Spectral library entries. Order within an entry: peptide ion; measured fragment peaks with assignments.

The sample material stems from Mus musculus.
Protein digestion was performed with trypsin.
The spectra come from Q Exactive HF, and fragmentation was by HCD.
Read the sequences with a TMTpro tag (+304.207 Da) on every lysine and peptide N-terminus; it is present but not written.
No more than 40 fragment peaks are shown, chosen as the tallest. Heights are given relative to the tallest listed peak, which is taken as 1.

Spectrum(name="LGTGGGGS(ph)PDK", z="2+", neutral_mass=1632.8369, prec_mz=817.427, ions={
    230.171: 0.28,
    232.177: 0.06,
    233.181: 0.13,
    301.565: 0.11,
    304.231: 0.06,
    305.215: (0.56, "tag ion"),
    388.288: 0.27,
    390.304: (0.40, "a1+"),
    418.299: (0.68, "b1+"),
    451.321: (1.00, "y1+"),
    475.321: (0.20, "b2+"),
    548.373: (0.07, "a3+"),
    566.347: (0.07, "y2+"),
    576.369: (0.17, "b3+"),
    633.390: (0.10, "b4+"),
    645.391: (0.06, "y3-H2O+"),
    663.401: (0.70, "y3+"),
    690.412: (0.11, "b5+"),
    732.423: (0.07, "y4-H3PO4+"),
    747.434: (0.14, "b6+"),
    768.439: (0.28, "precursor-H3PO4++"),
    777.443: 0.16,
    789.444: (0.10, "y5-H3PO4+"),
    804.455: (0.12, "b7+"),
    873.476: (0.47, "b8-H3PO4+"),
    891.487: 0.15,
    903.485: (0.06, "y7-H3PO4+"),
    960.508: (0.14, "y8-H3PO4+"),
    1061.557: (0.05, "y9-H3PO4+"),
    1085.557: (0.22, "b10-H3PO4+"),
    1103.567: 0.13,
    1118.578: (0.17, "y10-H3PO4+"),
    1374.734: 0.13,
    1375.733: 0.19,
    1377.738: 0.08,
    1378.745: 0.09,
    1379.748: 0.12,
    1380.751: 0.19,
    1393.744: 0.06,
    1398.762: 0.06
})
Est. probability: 0.99